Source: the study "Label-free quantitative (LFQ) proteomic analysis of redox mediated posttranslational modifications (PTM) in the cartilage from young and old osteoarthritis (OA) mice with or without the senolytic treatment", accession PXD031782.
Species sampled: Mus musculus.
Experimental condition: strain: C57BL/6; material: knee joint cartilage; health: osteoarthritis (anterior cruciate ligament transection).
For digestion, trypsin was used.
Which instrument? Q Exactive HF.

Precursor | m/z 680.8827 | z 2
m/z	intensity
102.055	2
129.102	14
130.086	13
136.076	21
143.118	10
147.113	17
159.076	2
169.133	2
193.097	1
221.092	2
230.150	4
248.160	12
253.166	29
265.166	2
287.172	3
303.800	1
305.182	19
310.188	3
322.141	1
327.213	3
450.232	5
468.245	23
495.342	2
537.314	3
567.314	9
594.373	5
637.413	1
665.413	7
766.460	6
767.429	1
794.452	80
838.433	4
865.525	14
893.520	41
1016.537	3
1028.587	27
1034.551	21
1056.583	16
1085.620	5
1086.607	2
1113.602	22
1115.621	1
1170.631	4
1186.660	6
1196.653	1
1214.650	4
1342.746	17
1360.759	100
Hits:
- (+57.02)-LRPVAAEVYGTK (prob. 70%)
Measured neutral mass: 1359.751 Da
Assigned peaks:
E immonium: 102.055
y1-H2O: 129.102
y1-NH3: 130.086
Y immonium: 136.076
a1: 143.118
y1: 147.113
internal-GT: 159.076
internal-YG-CO: 193.097
internal-YG: 221.092
y2-H2O: 230.150
y2: 248.160
y3-H2O: 287.172
y3: 305.182
b2-NH3: 310.188
internal-YGT: 322.141
b2: 327.213
y4-H2O: 450.232
y4: 468.245
y5: 567.314
b5: 594.373
a6: 637.413
b6: 665.413
a7: 766.460
b7: 794.452
y8: 838.433
a8: 865.525
b8: 893.520
y10-H2O: 1016.537
a9: 1028.587
y10: 1034.551
b9: 1056.583
b10: 1113.602
a11: 1186.660
b11: 1214.650
precursor: 1360.759